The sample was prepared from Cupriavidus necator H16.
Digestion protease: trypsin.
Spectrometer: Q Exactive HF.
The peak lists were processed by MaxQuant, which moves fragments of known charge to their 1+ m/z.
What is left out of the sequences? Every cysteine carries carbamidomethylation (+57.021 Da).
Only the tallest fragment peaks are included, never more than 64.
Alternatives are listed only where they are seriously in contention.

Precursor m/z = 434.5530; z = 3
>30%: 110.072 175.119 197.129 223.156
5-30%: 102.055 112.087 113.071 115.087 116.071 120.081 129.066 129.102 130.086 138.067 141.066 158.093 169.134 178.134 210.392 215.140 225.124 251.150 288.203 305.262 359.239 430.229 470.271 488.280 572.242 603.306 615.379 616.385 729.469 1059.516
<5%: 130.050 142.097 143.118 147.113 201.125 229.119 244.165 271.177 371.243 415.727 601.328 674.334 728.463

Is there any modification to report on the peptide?
No.

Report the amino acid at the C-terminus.
Arginine, written R.

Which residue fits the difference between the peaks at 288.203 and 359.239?
The residue mass of alanine (A) is 71.037, which matches the gap of 71.036.

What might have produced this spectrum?
ELNDRADEALR
Confidence: almost certain, 99%

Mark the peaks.
a1 at 102.055 | R-NH3 immonium at 112.087 | y1-NH3 at 158.093 | y1 at 175.119 | a2 at 215.140 | b2-H2O at 225.124 | y2-NH3 at 271.177 | y2 at 288.203 | y3 at 359.239 | y7(2+) at 415.727 | y4-H2O at 470.271 | y4 at 488.280 | y5 at 603.306 | y9 at 1059.516